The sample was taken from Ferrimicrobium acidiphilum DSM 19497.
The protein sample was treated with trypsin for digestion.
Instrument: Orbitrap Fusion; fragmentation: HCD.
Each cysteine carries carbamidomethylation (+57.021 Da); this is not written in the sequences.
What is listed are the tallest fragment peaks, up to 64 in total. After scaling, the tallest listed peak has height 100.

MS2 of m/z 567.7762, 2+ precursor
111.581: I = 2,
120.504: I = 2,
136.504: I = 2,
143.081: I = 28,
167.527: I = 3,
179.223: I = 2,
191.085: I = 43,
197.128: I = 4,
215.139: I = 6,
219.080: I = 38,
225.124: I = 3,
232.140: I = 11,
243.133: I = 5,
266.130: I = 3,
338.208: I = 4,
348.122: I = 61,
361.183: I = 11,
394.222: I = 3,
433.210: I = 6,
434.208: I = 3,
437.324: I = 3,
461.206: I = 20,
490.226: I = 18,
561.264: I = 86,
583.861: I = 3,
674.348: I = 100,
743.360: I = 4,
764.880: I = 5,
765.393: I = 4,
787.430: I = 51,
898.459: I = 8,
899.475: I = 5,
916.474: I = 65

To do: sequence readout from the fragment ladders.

The uncharged mass of the precursor at m/z 567.7762 (2+) is 1133.538 Da.

The y-ion series, read from the C-terminus, with a start of 19.018 (water plus a proton):
y2 232.140: +213.122 = a gap (could be G + R, or N + V, in either order)
y3 361.183: +129.043 = E
y4 490.226: +129.043 = E
y5 561.264: +71.038 = A
y6 674.348: +113.084 = L/I
y7 787.430: +113.082 = L/I
y8 916.474: +129.044 = E
From the last y ion to the intact peptide (MH+): 218.07 = a gap (could be A + M(+15.99), or M + S, in either order)

b series | from N-terminus | start H+ (1.007):
b2 219.080: +218.073 = a gap (could be A + M(+15.99), or M + S, in either order)
b3 348.122: +129.042 = E
b4 461.206: +113.084 = L/I

Reading, N- to C-terminus: [218.073 Da]ELLAEE[213.122 Da] (unresolved stretches are given as masses). L stands for leucine or isoleucine, which have the same mass.

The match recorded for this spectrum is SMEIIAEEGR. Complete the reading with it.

The gap of 218.073 is SM, calculated 218.073.
The gap of 213.122 is GR, calculated 213.123.
Calculated mass 1133.539 Da; observed 1133.538 Da.

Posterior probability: 99%
Peak identities:
232.140 y(2) +GR
361.183 y(3) +E
490.226 y(4) +E
561.264 y(5) +A
674.348 y(6) +I
787.430 y(7) +I
394.222 y(7)(2+)
916.474 y(8) +E
219.080 b(2) +SM
348.122 b(3) +E
461.206 b(4) +I
898.459 y(8)-18
191.085 a(2)
433.210 a(4)
215.139 internal-EI-28
225.124 internal-EI-18
243.133 internal-EI